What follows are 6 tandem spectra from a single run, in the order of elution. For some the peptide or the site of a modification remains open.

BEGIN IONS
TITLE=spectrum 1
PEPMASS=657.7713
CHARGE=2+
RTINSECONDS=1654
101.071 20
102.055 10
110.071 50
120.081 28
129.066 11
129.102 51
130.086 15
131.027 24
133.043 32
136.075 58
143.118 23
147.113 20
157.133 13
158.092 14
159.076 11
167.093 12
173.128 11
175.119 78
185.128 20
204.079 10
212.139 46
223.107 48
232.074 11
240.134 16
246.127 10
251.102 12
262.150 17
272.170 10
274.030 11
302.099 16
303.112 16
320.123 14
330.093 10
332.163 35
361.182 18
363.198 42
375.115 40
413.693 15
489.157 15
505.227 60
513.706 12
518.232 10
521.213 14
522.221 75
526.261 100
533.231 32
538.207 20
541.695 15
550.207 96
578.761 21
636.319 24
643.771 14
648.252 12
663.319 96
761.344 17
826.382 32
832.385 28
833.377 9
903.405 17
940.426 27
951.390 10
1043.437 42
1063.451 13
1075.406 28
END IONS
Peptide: SYC[Carbamidomethyl]AALDGDADR at M+1
P(correct): 0.90
Formula: C52H80N16O22S | Theoretical neutral mass: 1312.5354 Da | Matched intensity: 24% | Protein: Phosphoacetylglucosamine mutase (PTTT1_LOCUS31593, A0A8J9SCC2)
Annotated peaks: 175.119 y1; 136.075 Imm-Y; 223.107 a2; 133.043 Imm-C(cam); 533.231 y5; 832.385 y8; 361.182 y3; 761.344 y7; 903.405 y9; 303.112 C[Carbamidomethyl]AA internal; 302.099 DAD internal; 158.092 y1-17; 1063.451 y10; 648.252 y6; 251.102 b2

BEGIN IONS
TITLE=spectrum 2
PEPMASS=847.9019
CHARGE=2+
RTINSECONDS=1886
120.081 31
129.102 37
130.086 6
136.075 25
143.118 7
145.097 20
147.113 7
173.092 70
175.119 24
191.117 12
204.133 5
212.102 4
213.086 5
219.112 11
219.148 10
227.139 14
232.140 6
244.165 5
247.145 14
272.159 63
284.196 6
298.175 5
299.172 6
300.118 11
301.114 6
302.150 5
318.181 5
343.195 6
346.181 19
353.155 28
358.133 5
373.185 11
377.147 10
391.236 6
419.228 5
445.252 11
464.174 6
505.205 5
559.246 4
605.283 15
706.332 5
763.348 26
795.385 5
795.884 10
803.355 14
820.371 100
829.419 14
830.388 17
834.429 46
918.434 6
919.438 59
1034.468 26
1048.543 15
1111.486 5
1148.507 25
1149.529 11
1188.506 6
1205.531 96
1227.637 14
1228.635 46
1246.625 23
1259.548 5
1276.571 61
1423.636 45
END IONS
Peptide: no peptide assigned

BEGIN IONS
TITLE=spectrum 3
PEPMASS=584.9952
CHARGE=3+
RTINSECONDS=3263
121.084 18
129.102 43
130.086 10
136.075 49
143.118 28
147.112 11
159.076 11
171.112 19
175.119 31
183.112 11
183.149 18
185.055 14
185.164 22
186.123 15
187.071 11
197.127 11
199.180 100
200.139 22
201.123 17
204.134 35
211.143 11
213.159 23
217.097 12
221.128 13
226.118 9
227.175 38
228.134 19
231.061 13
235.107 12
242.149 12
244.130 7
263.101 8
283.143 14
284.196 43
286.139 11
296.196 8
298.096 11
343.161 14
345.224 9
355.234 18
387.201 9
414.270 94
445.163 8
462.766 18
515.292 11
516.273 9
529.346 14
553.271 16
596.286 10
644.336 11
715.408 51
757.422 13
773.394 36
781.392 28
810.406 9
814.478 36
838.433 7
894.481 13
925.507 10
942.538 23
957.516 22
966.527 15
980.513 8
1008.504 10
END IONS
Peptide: ILGLGD[Carbamidomethyl]LGANGMGIPIGK
P(correct): 0.20
Other possibilities: [Carbamidomethyl]-ILGLGDLGANGMGIPIGK (0.10)
Annotated peaks, assuming the first: 199.180 a2; 414.270 y4; 129.102 y1-18; 284.196 b3; 227.175 b2; 204.134 y2; 957.516 y10; 228.134 GLG internal; 186.123 y2-18; 343.161 LGD[Carbamidomethyl] internal; 242.149 LGA internal; 147.112 y1; 130.086 y1-17

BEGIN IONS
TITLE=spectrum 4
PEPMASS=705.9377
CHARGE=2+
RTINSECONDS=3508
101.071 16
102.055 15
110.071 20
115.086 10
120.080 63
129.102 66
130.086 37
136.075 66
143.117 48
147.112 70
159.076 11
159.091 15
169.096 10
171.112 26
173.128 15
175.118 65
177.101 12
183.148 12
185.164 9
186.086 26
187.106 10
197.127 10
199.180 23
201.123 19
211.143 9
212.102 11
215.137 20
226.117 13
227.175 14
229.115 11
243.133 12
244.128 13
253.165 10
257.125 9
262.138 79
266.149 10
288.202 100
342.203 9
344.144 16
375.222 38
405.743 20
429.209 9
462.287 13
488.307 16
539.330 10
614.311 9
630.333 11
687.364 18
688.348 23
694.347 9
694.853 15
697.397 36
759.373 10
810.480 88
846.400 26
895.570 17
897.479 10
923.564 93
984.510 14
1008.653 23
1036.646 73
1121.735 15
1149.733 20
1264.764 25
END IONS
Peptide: IRE[Carbamidomethyl]VAALLLIDK
P(correct): 0.70
Annotated peaks: 923.564 b8; 810.480 b7; 262.138 y2; 1036.646 b9; 147.112 y1; 129.102 y1-18; 375.222 y3; 130.086 y1-17; 697.397 b6; 1264.764 b11; 1008.653 a9; 1149.733 b10; 405.743 b7^2; 895.570 a8; 488.307 y4; 1121.735 a10; 244.128 y2-18; 462.287 b8^2; 253.165 b2-17; 342.203 LID internal

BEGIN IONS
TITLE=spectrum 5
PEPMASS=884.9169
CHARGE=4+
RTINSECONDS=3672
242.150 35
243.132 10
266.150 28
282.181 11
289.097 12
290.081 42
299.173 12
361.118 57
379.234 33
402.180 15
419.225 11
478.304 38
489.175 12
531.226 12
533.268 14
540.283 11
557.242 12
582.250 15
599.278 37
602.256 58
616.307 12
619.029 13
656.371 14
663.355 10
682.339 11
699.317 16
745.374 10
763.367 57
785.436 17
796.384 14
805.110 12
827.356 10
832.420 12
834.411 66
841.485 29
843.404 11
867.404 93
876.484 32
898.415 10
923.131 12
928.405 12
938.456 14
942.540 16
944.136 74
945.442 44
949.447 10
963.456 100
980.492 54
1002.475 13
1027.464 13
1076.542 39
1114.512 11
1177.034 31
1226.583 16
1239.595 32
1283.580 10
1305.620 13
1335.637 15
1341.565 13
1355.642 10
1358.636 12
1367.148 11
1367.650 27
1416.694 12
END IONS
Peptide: LGAC[Carbamidomethyl]EAPPAIVSTYLGKDMSD[Carbamidomethyl]YIEAFM[Oxidation]NGSAGK
P(correct): 0.15
Other possibilities: LGAC[Carbamidomethyl]EAPPAIVSTYLGKD[Carbamidomethyl]MSDYIEAFM[Oxidation]NGSAGK (0.15); LGAC[Carbamidomethyl]EAPPAIVSTYLGKDM[Carbamidomethyl]SDYIEAFM[Oxidation]NGSAGK (0.05)
Annotated peaks, assuming the first: 963.456 y10-64; 867.404 b9; 834.411 y9-64; 602.256 b6; 361.118 AC[Carbamidomethyl]E internal; 980.492 b10; 1076.542 y11-64; 478.304 PPAIV internal; 242.150 b3; 379.234 PPAI internal; 1239.595 y12-64; 1177.034 y21-18^2; 266.150 APP internal; 699.317 b7; 402.180 b4; 1335.637 y24^2; 533.268 y6; 1027.464 y10; 616.307 y7-64; 289.097 GAC[Carbamidomethyl] internal; 531.226 b5; 282.181 PAI internal; 419.225 y5; 827.356 y8; 1355.642 b25^2; 898.415 y9

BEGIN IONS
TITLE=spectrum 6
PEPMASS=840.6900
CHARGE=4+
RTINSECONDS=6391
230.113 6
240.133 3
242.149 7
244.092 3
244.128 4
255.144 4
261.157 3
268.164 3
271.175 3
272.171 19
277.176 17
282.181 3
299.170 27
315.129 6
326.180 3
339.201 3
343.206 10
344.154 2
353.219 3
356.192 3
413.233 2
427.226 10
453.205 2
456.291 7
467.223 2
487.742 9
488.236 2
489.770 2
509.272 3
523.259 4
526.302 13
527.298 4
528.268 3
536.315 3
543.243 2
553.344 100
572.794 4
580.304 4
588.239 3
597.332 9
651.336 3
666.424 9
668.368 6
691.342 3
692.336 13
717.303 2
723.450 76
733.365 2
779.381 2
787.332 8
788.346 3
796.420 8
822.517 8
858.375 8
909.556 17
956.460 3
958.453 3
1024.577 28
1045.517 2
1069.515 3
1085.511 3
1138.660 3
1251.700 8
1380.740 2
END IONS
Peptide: NAIQVAAQC[Carbamidomethyl]IDQAFLYATQNLDSVGLPLAPR at M+2
P(correct): 0.98
Formula: C148H237N41O46S | Theoretical neutral mass: 3356.7187 Da | Matched intensity: 81% | Protein: PH domain-containing protein (PTTT1_LOCUS25338, A0A8J9X2X6)
Annotated peaks: 553.344 y5; 723.450 y7; 1024.577 y10; 299.170 b3; 272.171 y2; 909.556 y9; 277.176 y5^2; 526.302 b5; 427.226 b4; 343.206 y3; 666.424 y6; 597.332 b6; 1251.700 y12; 822.517 y8; 796.420 b8; 456.291 y4; 242.149 IQ internal; 315.129 DQA internal; 668.368 b7; 230.113 TQ internal; 255.144 y2-17; 244.128 SVG internal; 580.304 b6-17; 261.157 FL internal; 956.460 b9; 326.180 y3-17; 244.092 DQ internal; 509.272 b5-17; 271.175 a3; 651.336 b7-17; 268.164 GLP internal; 282.181 PLA internal; 356.192 QNL internal; 536.315 y5-17; 344.154 TQN internal

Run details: The biological source of the sample is Phaeodactylum tricornutum. The digest was prepared with trypsin. Instrument used: Q Exactive Plus.